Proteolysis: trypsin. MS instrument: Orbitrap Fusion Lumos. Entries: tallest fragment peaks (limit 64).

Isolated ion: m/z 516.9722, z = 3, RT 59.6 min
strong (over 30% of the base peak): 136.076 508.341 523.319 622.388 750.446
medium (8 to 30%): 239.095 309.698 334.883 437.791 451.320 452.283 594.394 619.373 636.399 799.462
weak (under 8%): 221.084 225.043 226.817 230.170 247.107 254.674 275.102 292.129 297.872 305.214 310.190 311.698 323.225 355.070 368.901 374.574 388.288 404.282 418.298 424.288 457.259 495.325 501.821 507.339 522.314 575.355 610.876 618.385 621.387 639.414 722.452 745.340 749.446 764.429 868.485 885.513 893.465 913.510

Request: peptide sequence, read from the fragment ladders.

Precursor m/z = 516.9722, charge = 3+, neutral mass = 1547.895 Da.

Stepping through the y ions from the C-terminus, beginning from water plus a proton (19.018):
y1 451.320: +432.302 = K(+304.21)
y2 508.341: +57.021 = G
y3 636.399: +128.058 = Q
y4 799.462: +163.063 = Y
Remainder from the last y ion to MH+: 749.44 = a stretch of undetermined residues

b series, N-terminal residue first, counted from a proton (1.007):
b1 452.283: +451.276 = F with the terminal +304.21
b2 523.319: +71.036 = A
b3 622.388: +99.069 = V
b4 750.446: +128.058 = Q
b5 913.510: +163.064 = Y
Step from the final b ion to the whole peptide (MH+ - H2O): 617.38 = a stretch of undetermined residues

The match is the peptide (tmtpro)-FAVQYQGK(tmtpro). Its calculated mass is 1547.896 Da.

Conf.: near certain, 99%
Annotated peaks:
Y immonium: 136.076
y2²⁺: 254.674
internal QY: 292.129
whole tag: 305.214
y3-NH3²⁺: 310.190
a1: 424.288
y1: 451.320
b1: 452.283
a2: 495.325
y2: 508.341
b2: 523.319
a3: 594.394
y3-H2O: 618.385
y3-NH3: 619.373
b3: 622.388
y3: 636.399
a4: 722.452
b4: 750.446
y4: 799.462
a5: 885.513
b5: 913.510